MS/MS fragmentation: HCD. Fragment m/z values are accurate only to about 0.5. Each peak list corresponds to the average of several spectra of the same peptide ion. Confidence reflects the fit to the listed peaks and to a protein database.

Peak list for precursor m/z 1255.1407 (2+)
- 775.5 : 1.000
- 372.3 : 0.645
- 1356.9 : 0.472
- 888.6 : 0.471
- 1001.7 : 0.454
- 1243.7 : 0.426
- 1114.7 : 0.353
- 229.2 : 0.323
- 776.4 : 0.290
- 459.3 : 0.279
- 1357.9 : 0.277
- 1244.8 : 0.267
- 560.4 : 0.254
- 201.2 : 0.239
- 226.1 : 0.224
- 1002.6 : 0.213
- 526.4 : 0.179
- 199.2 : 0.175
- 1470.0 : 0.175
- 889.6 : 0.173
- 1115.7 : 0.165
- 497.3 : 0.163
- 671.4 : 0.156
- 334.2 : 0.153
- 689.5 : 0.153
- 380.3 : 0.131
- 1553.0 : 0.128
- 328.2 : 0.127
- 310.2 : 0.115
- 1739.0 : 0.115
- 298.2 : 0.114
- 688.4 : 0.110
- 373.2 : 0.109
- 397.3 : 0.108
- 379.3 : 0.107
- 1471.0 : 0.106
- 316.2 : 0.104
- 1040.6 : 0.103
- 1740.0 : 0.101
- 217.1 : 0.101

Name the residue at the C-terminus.
Lysine [K].

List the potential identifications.
1. EVVSEYGEM[Oxidation]ILELLISQTSPQK (near certain, 99%)

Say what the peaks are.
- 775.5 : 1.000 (y(7))
- 372.3 : 0.645 (y(3))
- 1356.9 : 0.472 (y(12))
- 888.6 : 0.471 (y(8))
- 1001.7 : 0.454 (y(9))
- 1243.7 : 0.426 (y(11))
- 1114.7 : 0.353 (y(10))
- 229.2 : 0.323 (b(2))
- 776.4 : 0.290 (y(7) isotope)
- 459.3 : 0.279 (y(4))
- 1357.9 : 0.277 (y(12) isotope)
- 1244.8 : 0.267 (y(11) isotope)
- 560.4 : 0.254 (y(5))
- 201.2 : 0.239 (a(2))
- 226.1 : 0.224 (unassigned)
- 1002.6 : 0.213 (y(9) isotope)
- 526.4 : 0.179 (b(5)-H2O)
- 199.2 : 0.175 (unassigned)
- 1470.0 : 0.175 (y(13))
- 889.6 : 0.173 (y(8) isotope)
- 1115.7 : 0.165 (y(10) isotope)
- 497.3 : 0.163 (unassigned)
- 671.4 : 0.156 (y(6)-NH3)
- 334.2 : 0.153 (unassigned)
- 689.5 : 0.153 (b(6)-H2O)
- 380.3 : 0.131 (unassigned)
- 1553.0 : 0.128 (unassigned)
- 328.2 : 0.127 (b(3))
- 310.2 : 0.115 (b(3)-H2O)
- 1739.0 : 0.115 (unassigned)
- 298.2 : 0.114 (unassigned)
- 688.4 : 0.110 (y(6))
- 373.2 : 0.109 (y(3) isotope)
- 397.3 : 0.108 (b(4)-H2O)
- 379.3 : 0.107 (unassigned)
- 1471.0 : 0.106 (y(13) isotope)
- 316.2 : 0.104 (unassigned)
- 1040.6 : 0.103 (b(9))
- 1740.0 : 0.101 (unassigned)
- 217.1 : 0.101 (unassigned)

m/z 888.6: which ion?
What appears at m/z 888.6 is y(8), namely the last 8 residues (ISQTSPQK), charge 1+.